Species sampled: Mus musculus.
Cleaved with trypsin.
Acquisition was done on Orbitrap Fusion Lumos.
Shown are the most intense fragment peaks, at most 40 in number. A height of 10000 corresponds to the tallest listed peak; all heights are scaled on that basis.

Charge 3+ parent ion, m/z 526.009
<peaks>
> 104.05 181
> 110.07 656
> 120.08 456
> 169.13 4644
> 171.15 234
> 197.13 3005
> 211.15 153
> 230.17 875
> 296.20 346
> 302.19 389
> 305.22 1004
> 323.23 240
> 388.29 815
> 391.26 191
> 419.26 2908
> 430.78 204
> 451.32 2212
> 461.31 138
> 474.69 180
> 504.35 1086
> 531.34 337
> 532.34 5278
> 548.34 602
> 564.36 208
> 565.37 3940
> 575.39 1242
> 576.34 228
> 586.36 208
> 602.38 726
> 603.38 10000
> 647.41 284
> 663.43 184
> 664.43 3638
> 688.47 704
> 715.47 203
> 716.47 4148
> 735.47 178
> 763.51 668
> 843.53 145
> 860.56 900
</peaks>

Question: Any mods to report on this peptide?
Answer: Yes, it has a TMTpro tag on the N-terminus and a TMTpro tag on K9.

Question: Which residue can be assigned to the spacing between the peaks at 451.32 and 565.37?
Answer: Observed 114.05, residue mass 114.04, matched to asparagine (N).

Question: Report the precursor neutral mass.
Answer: Result 1575.005 Da; calc: (m/z − 1.00728) × 3.

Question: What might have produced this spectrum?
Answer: [TMTpro]-NLAIPVVNK[TMTpro] 99%

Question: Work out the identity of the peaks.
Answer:
* 603.38 = b3+
* 532.34 = b2+
* 169.13 = int PV-CO
* 716.47 = b4+
* 565.37 = y2+
* 664.43 = y3+
* 197.13 = int PV
* 419.26 = b1+
* 451.32 = y1+
* 575.39 = a3+
* 504.35 = a2+
* 305.22 = tag ion
* 860.56 = y5+
* 688.47 = a4+
* 763.51 = y4+
* 548.34 = y2-NH3+
* 296.20 = int PVV
* 647.41 = y3-NH3+
* 586.36 = b3-NH3+
* 430.78 = y5++
* 391.26 = a1+
* 211.15 = int IP
* 843.53 = y5-NH3+

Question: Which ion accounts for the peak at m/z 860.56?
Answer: m/z 860.56 represents y5+, namely the last 5 residues (PVVNK), charge 1+.